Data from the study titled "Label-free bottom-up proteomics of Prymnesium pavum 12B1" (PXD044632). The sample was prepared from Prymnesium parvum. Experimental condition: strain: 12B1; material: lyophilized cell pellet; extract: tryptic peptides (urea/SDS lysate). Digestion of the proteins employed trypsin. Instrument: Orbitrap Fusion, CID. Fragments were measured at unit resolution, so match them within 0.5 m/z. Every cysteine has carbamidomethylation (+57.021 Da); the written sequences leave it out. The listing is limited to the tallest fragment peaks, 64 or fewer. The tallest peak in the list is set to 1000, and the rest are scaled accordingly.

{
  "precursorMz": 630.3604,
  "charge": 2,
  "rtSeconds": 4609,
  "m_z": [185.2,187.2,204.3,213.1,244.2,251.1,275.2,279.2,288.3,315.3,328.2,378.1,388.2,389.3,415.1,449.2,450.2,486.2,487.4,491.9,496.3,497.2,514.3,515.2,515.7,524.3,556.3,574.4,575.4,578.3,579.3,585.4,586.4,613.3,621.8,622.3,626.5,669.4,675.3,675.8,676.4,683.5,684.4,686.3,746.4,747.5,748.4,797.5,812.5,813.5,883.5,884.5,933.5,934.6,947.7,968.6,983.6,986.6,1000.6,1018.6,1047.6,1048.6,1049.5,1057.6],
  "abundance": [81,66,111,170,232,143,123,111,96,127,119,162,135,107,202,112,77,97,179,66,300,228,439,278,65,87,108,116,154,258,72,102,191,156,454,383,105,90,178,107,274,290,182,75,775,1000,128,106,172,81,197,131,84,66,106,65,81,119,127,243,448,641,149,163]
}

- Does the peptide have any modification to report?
  No modification to report.

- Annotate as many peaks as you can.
  m/z 204.3: y(2)
m/z 275.2: y(3)
m/z 388.2: y(4)
m/z 487.4: y(5)
m/z 574.4: y(6)
m/z 675.3: y(7)
m/z 746.4: y(8)
m/z 1047.6: y(11)
m/z 524.3: y(11)++
m/z 213.1: b(2)
m/z 328.2: b(3)
m/z 415.1: b(4)
m/z 514.3: b(5)
m/z 585.4: b(6)
m/z 686.3: b(7)
m/z 187.2: y(2)-NH3
m/z 556.3: y(6)-H2O
m/z 496.3: b(5)-H2O
m/z 968.6: b(10)-NH3
m/z 185.2: a(2)
m/z 486.2: a(5)
m/z 621.8: parent-H2O++
m/z 622.3: parent-NH3++

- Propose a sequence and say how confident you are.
  * LVDSVATSVLAGK: 99%

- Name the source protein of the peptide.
  Uncharacterized protein (AB1Y20_000244, A0AB34K4V7), residues 58 to 70.

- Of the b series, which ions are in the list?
  b2, b3, b4, b5, b6 and b7.